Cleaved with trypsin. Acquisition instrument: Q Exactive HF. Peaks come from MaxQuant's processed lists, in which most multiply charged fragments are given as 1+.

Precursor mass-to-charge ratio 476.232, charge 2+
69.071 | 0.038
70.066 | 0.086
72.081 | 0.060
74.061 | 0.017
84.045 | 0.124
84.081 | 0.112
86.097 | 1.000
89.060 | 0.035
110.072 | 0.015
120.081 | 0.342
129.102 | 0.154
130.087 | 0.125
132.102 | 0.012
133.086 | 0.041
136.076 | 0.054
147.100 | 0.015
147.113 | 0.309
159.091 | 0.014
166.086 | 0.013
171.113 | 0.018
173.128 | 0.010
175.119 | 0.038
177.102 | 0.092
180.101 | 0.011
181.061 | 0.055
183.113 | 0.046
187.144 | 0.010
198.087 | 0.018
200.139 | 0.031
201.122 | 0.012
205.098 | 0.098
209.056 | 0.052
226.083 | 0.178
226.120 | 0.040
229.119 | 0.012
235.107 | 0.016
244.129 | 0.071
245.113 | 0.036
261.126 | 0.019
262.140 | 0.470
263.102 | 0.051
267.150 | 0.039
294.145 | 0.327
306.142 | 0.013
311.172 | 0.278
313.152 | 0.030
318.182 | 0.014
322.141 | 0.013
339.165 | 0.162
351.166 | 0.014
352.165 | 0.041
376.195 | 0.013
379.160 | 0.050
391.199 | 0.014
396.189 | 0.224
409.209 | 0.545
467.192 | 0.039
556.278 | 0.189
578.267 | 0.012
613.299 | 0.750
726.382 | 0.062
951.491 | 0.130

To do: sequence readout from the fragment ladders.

A precursor at m/z 476.232 with charge 2+ means a neutral mass of 950.449 Da.

For the y series, read from the C-terminus and start from water plus a proton (19.018):
y1 147.113: +128.095 = K
y2 262.140: +115.027 = D
y3 409.209: +147.069 = F
y4 556.278: +147.069 = F
y5 613.299: +57.021 = G
y6 726.382: +113.083 = L/I
Subtract the last y ion from the whole peptide (MH+): 225.07 = an unresolved gap

Starting from a proton (1.007), the b series reads from the N-terminus:
b ion 226.083: +225.076 = an unresolved gap
b ion 339.165: +113.082 = L/I
b ion 396.189: +57.024 = G

Together the steps give <gap 225.076>LGFFDK, with each open stretch written as its mass. Any L could be I.

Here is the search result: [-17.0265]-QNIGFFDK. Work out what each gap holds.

- [-17.0265]-QN: calculated 225.075, observed 225.076
Calculated mass 950.450 Da; observed 950.449 Da.

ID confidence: 99%
Interpreted peaks: 84.045 -> a1, 84.081 -> immonium K-NH3, 86.097 -> immonium L/I, 120.081 -> immonium F, 129.102 -> y1-H2O, 130.087 -> y1-NH3, 147.113 -> y1, 171.113 -> int. IG, 177.102 -> int. GF-CO, 198.087 -> a2, 205.098 -> int. GF, 209.056 -> b2-NH3, 226.083 -> b2, 235.107 -> int. FD-CO, 244.129 -> y2-H2O, 245.113 -> y2-NH3, 262.140 -> y2, 263.102 -> int. FD, 311.172 -> a3, 318.182 -> int. IGF, 322.141 -> b3-NH3, 339.165 -> b3, 352.165 -> int. GFF, 379.160 -> b4-NH3, 391.199 -> y3-H2O, 396.189 -> b4, 409.209 -> y3, 467.192 -> int. GFFD, 556.278 -> y4, 613.299 -> y5, 726.382 -> y6